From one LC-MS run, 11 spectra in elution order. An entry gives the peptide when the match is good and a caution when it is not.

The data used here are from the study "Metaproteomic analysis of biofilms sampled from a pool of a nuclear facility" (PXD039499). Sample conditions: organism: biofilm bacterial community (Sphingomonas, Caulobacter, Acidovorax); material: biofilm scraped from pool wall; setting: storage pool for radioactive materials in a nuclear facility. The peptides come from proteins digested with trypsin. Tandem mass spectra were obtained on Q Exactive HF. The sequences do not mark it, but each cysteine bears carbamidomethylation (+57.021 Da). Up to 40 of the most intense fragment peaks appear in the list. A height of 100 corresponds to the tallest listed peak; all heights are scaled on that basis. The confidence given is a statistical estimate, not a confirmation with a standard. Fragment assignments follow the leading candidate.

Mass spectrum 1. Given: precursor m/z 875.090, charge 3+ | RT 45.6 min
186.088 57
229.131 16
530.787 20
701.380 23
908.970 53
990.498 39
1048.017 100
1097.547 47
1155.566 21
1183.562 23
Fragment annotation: y9^2+ at 530.787 | y12^2+ at 701.380 | y16^2+ at 908.970 | y17^2+ at 990.498 | y18^2+ at 1048.017 | y19^2+ at 1097.547 | y21^2+ at 1183.562 | b3 at 186.088
Leading candidate: AGGAGDVDYSNVDIIDRPNNGLAYR selected as M+1
Posterior probability: 0.90
Also possible: nothing close
Modified residues: none
Order taken from the database: A1-G3, G5-D6, S10-D13, I14-D16, R17-R25

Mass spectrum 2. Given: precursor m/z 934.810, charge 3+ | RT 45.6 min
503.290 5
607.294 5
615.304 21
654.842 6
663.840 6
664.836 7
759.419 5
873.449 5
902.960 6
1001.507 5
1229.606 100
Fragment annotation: y4 at 503.290 | y8 at 873.449 | y9 at 1001.507 | y11 at 1229.606 | y11^2+ at 615.304 | y12^2+ at 664.836 | b13^2+ at 663.840 | b13-18^2+ at 654.842
Leading candidate: IANNPAKPSFANTFVPMQNAGQTLNR selected as M+1
Posterior probability: 0.85
Also possible: nothing close
Modified residues: none
Order taken from the database: I1-T13, P16-M17, N19-Q22, T23-R26

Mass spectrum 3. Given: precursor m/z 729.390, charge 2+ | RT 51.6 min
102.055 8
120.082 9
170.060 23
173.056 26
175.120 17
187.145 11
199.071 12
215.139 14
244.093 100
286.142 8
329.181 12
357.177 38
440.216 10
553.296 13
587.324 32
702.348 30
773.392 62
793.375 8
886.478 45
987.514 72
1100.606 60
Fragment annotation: y1 at 175.120 | y5 at 587.324 | y6 at 702.348 | y7 at 773.392 | y8 at 886.478 | y9 at 987.514 | y10 at 1100.606 | b2 at 173.056 | b3 at 244.093 | b4 at 357.177 | b6-18 at 553.296 | a4 at 329.181 | int LT-28 at 187.145 | int LT at 215.139 | int ADV at 286.142
Leading candidate: DGAILTIADVNQAR selected as M+1
Posterior probability: 0.99
Also possible: nothing close
Modified residues: none
Order taken from the database: D1-G2, V10-A13

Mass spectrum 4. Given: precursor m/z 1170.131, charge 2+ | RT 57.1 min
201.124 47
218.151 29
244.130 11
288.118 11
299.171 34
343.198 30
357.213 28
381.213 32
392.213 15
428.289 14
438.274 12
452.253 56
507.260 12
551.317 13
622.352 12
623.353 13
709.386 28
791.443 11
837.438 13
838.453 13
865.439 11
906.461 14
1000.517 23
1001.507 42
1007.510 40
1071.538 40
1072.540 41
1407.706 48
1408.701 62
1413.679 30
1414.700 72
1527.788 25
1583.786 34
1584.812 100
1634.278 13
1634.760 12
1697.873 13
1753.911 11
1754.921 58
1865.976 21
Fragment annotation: y2 at 218.151 | y3 at 381.213 | y4 at 452.253 | y5 at 551.317 | y6 at 622.352 | y7 at 709.386 | y8 at 837.438 | y9 at 1000.517 | y10 at 1071.538 | y13 at 1413.679 | y15 at 1583.786 | y17 at 1753.911 | b4 at 343.198 | y2-17 at 201.124 | b5-18 at 438.274 | b7-18 at 623.353 | b17-18 at 1697.873 | int SVG at 244.130 | int GIQ at 299.171 | int SVGI at 357.213 | y10 M+1 at 1072.540 | y17 M+1 at 1754.921
Leading candidate: VSVGIQGLGINEVAYQSAVAYAK selected as M+2
Posterior probability: 0.95
Also possible: nothing close
Modified residues: none
Order taken from the database: V1-G4, I5-Q6, G7-L8, G9-I10, N11-V13, A22-K23

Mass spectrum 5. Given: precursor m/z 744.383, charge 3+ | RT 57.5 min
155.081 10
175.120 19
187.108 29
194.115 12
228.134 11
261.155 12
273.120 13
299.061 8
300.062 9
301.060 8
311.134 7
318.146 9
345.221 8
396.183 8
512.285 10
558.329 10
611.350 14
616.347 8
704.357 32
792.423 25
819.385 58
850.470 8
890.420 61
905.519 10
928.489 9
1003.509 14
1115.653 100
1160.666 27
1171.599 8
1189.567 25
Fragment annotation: y1 at 175.120 | y3 at 345.221 | y6 at 704.357 | y7 at 819.385 | y8 at 890.420 | y9 at 1003.509 | y11 at 1189.567 | b6 at 512.285 | b7 at 611.350 | b10 at 928.489 | b5-17 at 396.183 | int PG at 155.081 | int AGV at 228.134 | int PGY at 318.146
Leading candidate: AAGVNVVPGYLGEIADTEEAVR selected as M+1
Posterior probability: 0.90
Also possible: nothing close
Modified residues: none
Order taken from the database: A1-V6, P8-Y10, G12-E13, T17-E19, A20-V21

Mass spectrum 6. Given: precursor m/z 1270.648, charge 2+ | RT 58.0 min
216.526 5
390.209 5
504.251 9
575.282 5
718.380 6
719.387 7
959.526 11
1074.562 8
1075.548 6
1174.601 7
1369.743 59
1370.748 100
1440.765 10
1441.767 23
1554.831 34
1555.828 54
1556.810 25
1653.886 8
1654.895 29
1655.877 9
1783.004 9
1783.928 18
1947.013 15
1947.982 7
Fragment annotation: y4 at 390.209 | y5 at 504.251 | y7 at 718.380 | y9 at 959.526 | y10 at 1074.562 | y13 at 1369.743 | y14 at 1440.765 | y15 at 1554.831 | y16 at 1653.886 | b6-18 at 575.282 | y7 M+1 at 719.387 | y13 M+1 at 1370.748 | y14 M+1 at 1441.767 | y15 M+1 at 1555.828 | y16 M+1 at 1654.895
Leading candidate: TVSSAFYEVNAPVVDQLTLNASGR selected as M+2
Posterior probability: 0.80
Also possible: TVSSAFYEVN(+0.98)APVVDQLTLNASGR selected as M+1 (prob. 0.05)
The extra dalton could be deamidation or an isotope peak.

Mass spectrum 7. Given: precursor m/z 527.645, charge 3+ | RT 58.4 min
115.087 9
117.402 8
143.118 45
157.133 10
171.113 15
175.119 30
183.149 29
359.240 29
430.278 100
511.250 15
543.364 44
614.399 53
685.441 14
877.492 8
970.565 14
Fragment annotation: y1 at 175.119 | y3 at 359.240 | y4 at 430.278 | y5 at 543.364 | y6 at 614.399 | y7 at 685.441 | y10 at 970.565 | b2 at 171.113 | a2 at 143.118 | int PIQGD at 511.250
Leading candidate: GLTPIQGDLAAIAAIR selected as M+1
Posterior probability: 0.99
Also possible: nothing close
Modified residues: none
Order taken from the database: G1-L2, T3-Q6, G7-L9, A14-I15

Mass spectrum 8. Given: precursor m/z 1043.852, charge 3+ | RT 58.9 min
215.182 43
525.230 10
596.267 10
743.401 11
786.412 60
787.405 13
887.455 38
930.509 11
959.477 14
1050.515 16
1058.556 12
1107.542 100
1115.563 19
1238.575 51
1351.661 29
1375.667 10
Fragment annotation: y7 at 786.412 | y8 at 887.455 | y9 at 1050.515 | y10 at 1107.542 | y11 at 1238.575 | y12 at 1351.661 | b9 at 959.477 | b10 at 1058.556 | b11 at 1115.563
Leading candidate: VPVISFSNDVGVAGNGTYLMGYTPAQSIDR selected as M+1
Posterior probability: 0.85
Also possible: VPVISFSNDVGVAGN(+0.98)GTYLMGYTPAQSIDR (prob. 0.05)
The extra dalton could be deamidation or an isotope peak.
Modified residues: none
Order taken from the database: V1-D9, V12-Y18, P24-R30

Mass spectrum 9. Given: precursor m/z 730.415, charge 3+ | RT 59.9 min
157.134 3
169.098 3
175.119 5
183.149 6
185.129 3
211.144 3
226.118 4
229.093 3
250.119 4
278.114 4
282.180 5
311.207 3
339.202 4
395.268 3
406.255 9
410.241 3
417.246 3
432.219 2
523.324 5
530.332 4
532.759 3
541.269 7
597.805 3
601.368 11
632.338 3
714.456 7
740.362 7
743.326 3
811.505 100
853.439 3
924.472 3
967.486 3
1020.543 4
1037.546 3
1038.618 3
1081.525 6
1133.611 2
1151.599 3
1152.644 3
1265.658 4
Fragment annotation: y1 at 175.119 | y3 at 417.246 | y4 at 530.332 | b10 at 1133.611
Leading candidate: VTLSCLVRGFRPRDIEIR selected as M+2
Posterior probability: 0.60
Also possible: nothing close

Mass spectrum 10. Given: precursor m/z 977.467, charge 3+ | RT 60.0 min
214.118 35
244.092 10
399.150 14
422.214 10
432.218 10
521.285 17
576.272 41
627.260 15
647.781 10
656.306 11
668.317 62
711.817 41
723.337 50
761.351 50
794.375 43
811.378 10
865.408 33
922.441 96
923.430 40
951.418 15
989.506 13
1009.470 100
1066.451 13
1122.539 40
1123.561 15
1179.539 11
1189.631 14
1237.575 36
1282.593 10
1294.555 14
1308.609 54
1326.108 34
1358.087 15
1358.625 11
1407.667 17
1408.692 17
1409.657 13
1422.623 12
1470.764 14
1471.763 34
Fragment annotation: y4 at 432.218 | y6 at 576.272 | y7 at 723.337 | y8 at 794.375 | y9 at 865.408 | y10 at 922.441 | y11 at 1009.470 | y12 at 1122.539 | y13 at 1237.575 | y14 at 1308.609 | y15 at 1407.667 | b4 at 422.214 | b5 at 521.285 | b6 at 668.317 | b9 at 951.418 | b10 at 1066.451 | b11 at 1179.539 | b12 at 1294.555 | b12^2+ at 647.781 | b13 at 1422.623 | b13^2+ at 711.817 | b14^2+ at 761.351 | y19-17^2+ at 923.430 | b13-64 at 1358.625 | int DQ at 244.092 | int PDAD at 399.150 | int PDADLD at 627.260
Leading candidate: NHGIVM(+15.99)PDADLDQVVADLSGAAFGSAGER selected as M+2
Posterior probability: 0.99
Also possible: nothing close
Modified residues: oxidation on M6
Order taken from the database: N1-I4, P7-A9, G24-S25, A26-R29

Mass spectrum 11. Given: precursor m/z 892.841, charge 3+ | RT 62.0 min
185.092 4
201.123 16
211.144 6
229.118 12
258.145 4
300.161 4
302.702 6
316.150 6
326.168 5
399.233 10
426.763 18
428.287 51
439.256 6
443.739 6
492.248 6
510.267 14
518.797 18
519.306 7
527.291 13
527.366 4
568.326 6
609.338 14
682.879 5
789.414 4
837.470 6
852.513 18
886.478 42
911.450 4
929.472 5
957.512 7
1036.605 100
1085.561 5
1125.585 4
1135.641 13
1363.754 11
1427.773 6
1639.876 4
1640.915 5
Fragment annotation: y4 at 428.287 | y8 at 852.513 | y8^2+ at 426.763 | y10 at 1036.605 | y13 at 1427.773 | b3 at 300.161 | b4 at 399.233 | b5 at 527.291 | b10^2+ at 518.797 | b11 at 1135.641 | b11^2+ at 568.326 | b13 at 1363.754 | b15 at 1639.876 | b5-17 at 510.267 | int PS at 185.092 | int LD-28 at 201.123 | int PL at 211.144 | int LD at 229.118 | int PLD at 326.168 | int PLLD at 439.256
Leading candidate: NKGVQPLLDAVIDYLPSPLDVPAIK selected as M+1
Posterior probability: 0.90
Also possible: nothing close
Modified residues: none
Order taken from the database: N1-G3, P6-A10, Y14-L15, P16-S17, P18-V21, P22-K25